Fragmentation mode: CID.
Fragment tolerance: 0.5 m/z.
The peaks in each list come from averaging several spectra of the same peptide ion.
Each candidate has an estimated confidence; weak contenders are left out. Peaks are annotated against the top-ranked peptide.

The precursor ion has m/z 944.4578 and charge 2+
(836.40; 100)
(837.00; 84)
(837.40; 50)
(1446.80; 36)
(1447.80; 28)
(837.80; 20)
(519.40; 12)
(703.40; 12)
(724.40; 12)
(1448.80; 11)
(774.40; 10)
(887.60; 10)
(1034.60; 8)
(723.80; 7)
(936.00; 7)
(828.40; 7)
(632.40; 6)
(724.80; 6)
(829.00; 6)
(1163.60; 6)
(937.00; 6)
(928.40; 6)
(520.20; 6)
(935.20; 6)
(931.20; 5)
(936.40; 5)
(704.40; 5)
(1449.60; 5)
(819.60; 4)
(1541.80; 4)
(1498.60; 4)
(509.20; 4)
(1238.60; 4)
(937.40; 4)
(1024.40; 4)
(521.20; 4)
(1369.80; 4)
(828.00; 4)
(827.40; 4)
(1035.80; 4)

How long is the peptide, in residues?
The peptide is 18 residues long.

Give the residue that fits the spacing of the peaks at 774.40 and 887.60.
It works out to 113.20, which fits leucine or isoleucine (L/I) (residue mass 113.08).

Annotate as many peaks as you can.
519.40: y5, 632.40: y6, 703.40: y7, 774.40: y8, 887.60: y9, 1034.60: y10, 1163.60: y11, 1446.80: y14, 1369.80: b13, 1541.80: b15, 1238.60: b12-H2O, 836.40: b8-H2O or y16 2+, 704.40: y7 M+1, 1447.80: y14 M+1

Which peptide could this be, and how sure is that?
SEPQPGEEFLAALTAGDR (prob. 0.99)

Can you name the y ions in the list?
y5, y6, y7, y8, y9, y10, y11 and y14.

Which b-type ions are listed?
b13 and b15.